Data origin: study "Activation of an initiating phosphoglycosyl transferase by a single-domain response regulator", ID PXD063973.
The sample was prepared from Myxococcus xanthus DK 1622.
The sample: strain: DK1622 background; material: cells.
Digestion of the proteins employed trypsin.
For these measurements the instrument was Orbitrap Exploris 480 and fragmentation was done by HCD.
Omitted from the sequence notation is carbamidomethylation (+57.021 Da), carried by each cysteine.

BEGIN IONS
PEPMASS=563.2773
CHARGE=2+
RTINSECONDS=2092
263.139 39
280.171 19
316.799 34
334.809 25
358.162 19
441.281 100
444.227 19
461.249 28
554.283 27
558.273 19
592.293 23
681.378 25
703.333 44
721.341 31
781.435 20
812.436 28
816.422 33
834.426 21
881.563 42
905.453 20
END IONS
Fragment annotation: b2 +YV 263.139, b5 +TLD 592.293, b6 +E 721.341, b7 +I 834.426, b8 +A 905.453, b6-H2O 703.333, b7-H2O 816.422, internal-LDE 358.162
Putative IDs: {"YVTLDEIAAM": "99%"}
Modified residues: none
Formula: C50H80N10O17S
Monoisotopic mass: 1124.5424 Da
Error: -2.1 ppm
Explained intensity: 37%
Bond coverage: 5 of 9
Organism: Myxococcus xanthus
Termini: one end was not made by the enzyme
Order not shown by the fragments: Y1-V2, T3-D5, A9-M10